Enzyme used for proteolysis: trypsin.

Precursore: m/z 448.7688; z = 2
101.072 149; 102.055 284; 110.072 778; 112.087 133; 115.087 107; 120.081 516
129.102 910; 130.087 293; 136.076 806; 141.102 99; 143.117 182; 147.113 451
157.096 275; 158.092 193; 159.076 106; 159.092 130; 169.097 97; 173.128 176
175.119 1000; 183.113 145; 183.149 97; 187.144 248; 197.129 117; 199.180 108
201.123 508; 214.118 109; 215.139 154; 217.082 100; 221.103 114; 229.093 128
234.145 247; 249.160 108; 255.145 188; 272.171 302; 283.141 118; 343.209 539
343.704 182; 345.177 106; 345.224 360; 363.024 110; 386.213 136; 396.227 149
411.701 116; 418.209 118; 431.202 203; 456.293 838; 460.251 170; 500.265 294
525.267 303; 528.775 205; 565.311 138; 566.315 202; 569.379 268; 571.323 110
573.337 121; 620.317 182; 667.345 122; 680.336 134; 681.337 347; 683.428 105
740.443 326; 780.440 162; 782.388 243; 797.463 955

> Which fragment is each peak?
175.12 (y1+), 272.17 (y2+), 343.21 (y3+), 456.29 (y4+), 569.38 (y5+), 740.44 (y7+), 797.46 (y8+), 157.10 (b2+), 214.12 (b3+), 158.09 (y1-NH3+), 255.15 (y2-NH3+), 780.44 (y8-NH3+), 129.10 (a2+), 229.09 (int GGN), 112.09 (immonium R-NH3)

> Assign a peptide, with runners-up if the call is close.
VGGNLLAPR (99%)